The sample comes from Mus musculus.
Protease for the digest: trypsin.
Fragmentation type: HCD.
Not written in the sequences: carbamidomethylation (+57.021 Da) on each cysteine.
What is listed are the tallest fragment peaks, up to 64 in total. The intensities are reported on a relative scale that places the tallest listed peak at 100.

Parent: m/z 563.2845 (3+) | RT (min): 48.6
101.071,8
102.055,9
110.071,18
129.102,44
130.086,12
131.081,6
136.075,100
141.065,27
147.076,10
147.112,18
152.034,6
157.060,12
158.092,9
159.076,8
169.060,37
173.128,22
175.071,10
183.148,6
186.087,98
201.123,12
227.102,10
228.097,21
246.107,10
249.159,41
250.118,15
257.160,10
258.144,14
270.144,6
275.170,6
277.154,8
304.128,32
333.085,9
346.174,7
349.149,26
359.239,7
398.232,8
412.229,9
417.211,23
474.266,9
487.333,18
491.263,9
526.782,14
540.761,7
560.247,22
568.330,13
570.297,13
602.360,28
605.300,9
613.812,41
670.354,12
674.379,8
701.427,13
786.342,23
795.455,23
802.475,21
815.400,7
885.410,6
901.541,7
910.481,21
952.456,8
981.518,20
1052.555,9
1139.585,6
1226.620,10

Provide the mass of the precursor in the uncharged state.
Neutral mass: 1686.832 Da; formula: (m/z − 1.00728) × 3.

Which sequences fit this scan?
ANYISSAADNIRHQK (prob. 90%)

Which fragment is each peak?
{"101.07": "immonium Q", "110.07": "immonium H", "129.10": "y1-H2O", "130.09": "y1-NH3", "131.08": "internal SA-CO", "136.08": "immonium Y", "141.07": "internal SA-H2O", "147.08": "internal SS-CO", "147.11": "y1", "157.06": "internal SS-H2O", "158.09": "a2", "159.08": "internal SA", "169.06": "b2-NH3", "173.13": "internal IS-CO", "175.07": "internal SS", "186.09": "b2", "201.12": "internal IS", "228.10": "internal SSA-H2O", "246.11": "internal SSA", "249.16": "internal YI-CO", "257.16": "y2-H2O", "258.14": "y2-NH3", "275.17": "y2", "277.15": "internal YI", "349.15": "b3", "398.23": "y6(2+)", "412.23": "y3", "491.26": "y8(2+)", "526.78": "y9(2+)", "568.33": "y4", "570.30": "y10(2+)", "605.30": "y11-NH3(2+)", "613.81": "y11(2+)", "670.35": "y12(2+)", "795.46": "y6", "910.48": "y7", "981.52": "y8", "1052.56": "y9", "1139.59": "y10", "1226.62": "y11"}
Another precursor seems to contribute: KVCGDPEVTVDALRK/3 at m/z 562.96, with y4 487.33, b5 560.25, y5 602.36, y6 701.43, b7 786.34, y7 802.48, b8 885.41, y8 901.54